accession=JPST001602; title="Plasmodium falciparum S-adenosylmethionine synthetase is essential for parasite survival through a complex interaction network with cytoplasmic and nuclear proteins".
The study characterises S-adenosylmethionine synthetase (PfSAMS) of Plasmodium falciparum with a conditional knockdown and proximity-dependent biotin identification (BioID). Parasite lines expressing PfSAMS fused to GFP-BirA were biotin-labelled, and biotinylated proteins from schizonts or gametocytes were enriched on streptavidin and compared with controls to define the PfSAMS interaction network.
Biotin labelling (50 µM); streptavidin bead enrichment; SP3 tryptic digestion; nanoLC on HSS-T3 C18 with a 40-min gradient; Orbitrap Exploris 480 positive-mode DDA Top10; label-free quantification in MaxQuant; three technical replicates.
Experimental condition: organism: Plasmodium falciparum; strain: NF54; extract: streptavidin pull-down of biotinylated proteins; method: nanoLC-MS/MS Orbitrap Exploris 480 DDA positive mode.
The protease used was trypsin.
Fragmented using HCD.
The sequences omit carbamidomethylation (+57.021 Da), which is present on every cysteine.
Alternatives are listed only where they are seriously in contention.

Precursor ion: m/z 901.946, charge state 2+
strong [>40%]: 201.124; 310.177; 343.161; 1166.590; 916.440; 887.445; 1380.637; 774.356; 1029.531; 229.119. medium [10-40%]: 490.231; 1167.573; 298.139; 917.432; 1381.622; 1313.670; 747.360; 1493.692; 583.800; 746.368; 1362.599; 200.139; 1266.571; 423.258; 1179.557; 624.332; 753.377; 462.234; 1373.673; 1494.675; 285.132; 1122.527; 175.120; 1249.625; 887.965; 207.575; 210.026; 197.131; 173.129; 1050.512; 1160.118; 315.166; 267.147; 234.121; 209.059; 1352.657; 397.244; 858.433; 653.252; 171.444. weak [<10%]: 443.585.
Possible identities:
  DINFFHIYESNIYK (confidence 0.99)
Modified residues: none
Molecular formula: C86H119N19O24
Theoretical neutral mass: 1801.8675 Da
Intensity explained: 69%
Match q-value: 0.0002
Neutral mass: 1801.877 Da
Fragment annotation:
- 310.177: y2
- 423.258: y3
- 624.332: y5
- 753.377: y6
- 916.440: y7
- 1029.531: y8
- 1166.590: y9
- 583.800: y9^2
- 1313.670: y10
- 229.119: b2
- 343.161: b3
- 490.231: b4
- 774.356: b6
- 887.445: b7
- 1050.512: b8
- 1179.557: b9
- 1266.571: b10
- 1380.637: b11
- 1493.692: b12
- 747.360: b12^2
- 1362.599: b11-18
- 201.124: a2
- 315.166: a3
- 462.234: a4
- 746.368: a6